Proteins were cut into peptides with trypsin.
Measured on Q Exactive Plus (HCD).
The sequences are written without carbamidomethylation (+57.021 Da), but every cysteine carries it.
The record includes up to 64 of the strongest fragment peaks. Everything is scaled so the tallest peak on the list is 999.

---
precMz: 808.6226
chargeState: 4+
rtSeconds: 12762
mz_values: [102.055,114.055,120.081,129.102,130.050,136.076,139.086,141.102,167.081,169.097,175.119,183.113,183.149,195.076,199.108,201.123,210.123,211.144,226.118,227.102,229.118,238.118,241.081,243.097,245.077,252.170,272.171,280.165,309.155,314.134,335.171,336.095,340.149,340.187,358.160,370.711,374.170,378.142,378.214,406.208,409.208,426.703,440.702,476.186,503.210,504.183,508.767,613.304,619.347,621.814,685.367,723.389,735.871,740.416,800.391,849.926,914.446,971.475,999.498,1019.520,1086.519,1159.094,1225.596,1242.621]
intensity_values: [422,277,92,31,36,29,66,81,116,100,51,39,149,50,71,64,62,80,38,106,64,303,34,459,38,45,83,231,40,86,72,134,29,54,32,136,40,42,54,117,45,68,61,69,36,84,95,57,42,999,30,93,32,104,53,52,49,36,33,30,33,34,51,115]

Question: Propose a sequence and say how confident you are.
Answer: (+42.01)-AEAPAS(+79.97)PAPLS(+79.97)PLEVELDPEFEPQSRPR, 0.99

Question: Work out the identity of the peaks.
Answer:
175.119	y1
272.171	y2
740.416	y6
370.711	y6^2+
508.767	y8^2+
1242.621	y10
621.814	y10^2+
735.871	y12^2+
800.391	y13^2+
849.926	y14^2+
914.446	y15^2+
1019.520	y17^2+
114.055	b1
243.097	b2
314.134	b3
723.389	y6-NH3
999.498	y8-NH3
1225.596	y10-NH3
613.304	y10-NH3^2+
1159.094	y20-H3PO4^2+
141.102	internal-AP-CO
169.097	internal-AP
183.149	internal-PL-CO
199.108	internal-PE-CO
201.123	internal-EV-CO
211.144	internal-PL
226.118	internal-PQ
227.102	internal-PE
229.118	internal-EV
336.095	internal-PAS(+79.97)
340.149	internal-EVE-H2O
340.187	internal-PLE
358.160	internal-EVE
374.170	internal-PEF
378.142	internal-PLS(+79.97)
503.210	internal-PEFE
504.183	internal-PAS(+79.97)PA
102.055	immonium E
120.081	immonium F

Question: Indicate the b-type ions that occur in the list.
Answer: b1, b2 and b3.

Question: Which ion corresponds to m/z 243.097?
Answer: m/z 243.097 is labelled b2, which refers to the first 2 residues (AE), charge 1+.